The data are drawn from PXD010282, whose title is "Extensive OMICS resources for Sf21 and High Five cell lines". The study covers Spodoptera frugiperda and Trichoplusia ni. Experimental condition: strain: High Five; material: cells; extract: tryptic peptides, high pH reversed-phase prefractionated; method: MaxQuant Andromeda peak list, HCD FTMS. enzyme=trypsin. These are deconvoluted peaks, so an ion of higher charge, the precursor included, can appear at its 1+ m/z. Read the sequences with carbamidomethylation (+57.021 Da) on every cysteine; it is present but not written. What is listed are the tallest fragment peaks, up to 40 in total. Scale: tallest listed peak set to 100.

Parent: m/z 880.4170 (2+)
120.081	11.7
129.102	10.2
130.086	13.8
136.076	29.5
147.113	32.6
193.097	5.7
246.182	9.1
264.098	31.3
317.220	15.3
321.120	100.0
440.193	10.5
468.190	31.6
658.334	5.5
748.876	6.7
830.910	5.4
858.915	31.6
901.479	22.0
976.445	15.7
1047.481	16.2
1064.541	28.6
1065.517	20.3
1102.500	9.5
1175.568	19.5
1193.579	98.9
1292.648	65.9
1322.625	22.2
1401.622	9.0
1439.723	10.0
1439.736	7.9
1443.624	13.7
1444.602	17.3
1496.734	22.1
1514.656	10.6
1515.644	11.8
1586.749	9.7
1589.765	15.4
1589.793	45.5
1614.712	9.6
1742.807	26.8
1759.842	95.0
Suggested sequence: (carb)-GYGFVEYSRPEDAVK [0.85]
PTMs: carbamylation on the N-terminus | Formula: C79H114N20O26 | Theoretical neutral mass: 1758.8213 Da | Explained intensity: 72% | Bond coverage: 10 of 14 | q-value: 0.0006 | Observed mass: 1758.819 Da | Order not shown by the fragments: G1-Y2, S8-R9, P10-D12
Interpreted peaks: imm F (120.08), y1-H2O (129.10), y1-NH3 (130.09), imm Y (136.08), y1 (147.11), y2 (246.18), b2 (264.10), y3 (317.22), b3 (321.12), a4 (440.19), b4 (468.19), y6 (658.33), y13 2+ (748.88), y8 (901.48), y9 (1064.54), b9 (1102.50), y10-H2O (1175.57), y10 (1193.58), y11 (1292.65), y12 (1439.72), b12 (1443.62), y13 (1496.73), b13 (1514.66), precursor (1759.84)